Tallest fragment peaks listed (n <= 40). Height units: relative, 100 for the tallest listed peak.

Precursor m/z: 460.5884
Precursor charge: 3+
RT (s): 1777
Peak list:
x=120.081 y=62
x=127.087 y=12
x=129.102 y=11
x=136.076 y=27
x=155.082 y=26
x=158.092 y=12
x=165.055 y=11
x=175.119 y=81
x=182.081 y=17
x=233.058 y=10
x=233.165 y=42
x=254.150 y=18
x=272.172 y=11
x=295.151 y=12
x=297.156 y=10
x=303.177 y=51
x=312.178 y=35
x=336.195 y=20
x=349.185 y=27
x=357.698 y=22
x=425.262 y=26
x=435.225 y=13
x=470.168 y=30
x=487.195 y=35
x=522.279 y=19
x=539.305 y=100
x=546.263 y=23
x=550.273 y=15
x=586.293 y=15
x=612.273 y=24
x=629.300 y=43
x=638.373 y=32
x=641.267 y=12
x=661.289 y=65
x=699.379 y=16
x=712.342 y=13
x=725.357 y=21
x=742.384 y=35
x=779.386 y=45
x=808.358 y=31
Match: GK(carb)RDELVNIHR
Confidence: 0.90
Other contenders: none found
Elemental formula: C57H98N22O18 | Calculated mass: 1378.7429 Da | Mass error: +0.3 ppm | Intensity explained: 39% | Bonds covered: 6 of 10 | Source protein: Septin (PTSG_06009, F2UDE9) | Residues the ladder does not order: G1-E5
Annotated peaks: 158.092 y(1)-NH3; 175.119 y(1); 295.151 y(2)-NH3; 312.178 y(2); 425.262 y(3); 522.279 y(4)-NH3; 539.305 y(4); 612.273 b(5)-NH3; 629.300 b(5); 638.373 y(5); 725.357 b(6)-NH3; 742.384 b(6)

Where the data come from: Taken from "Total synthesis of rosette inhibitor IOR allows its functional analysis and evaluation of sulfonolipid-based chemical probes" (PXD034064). Proteins were digested with trypsin.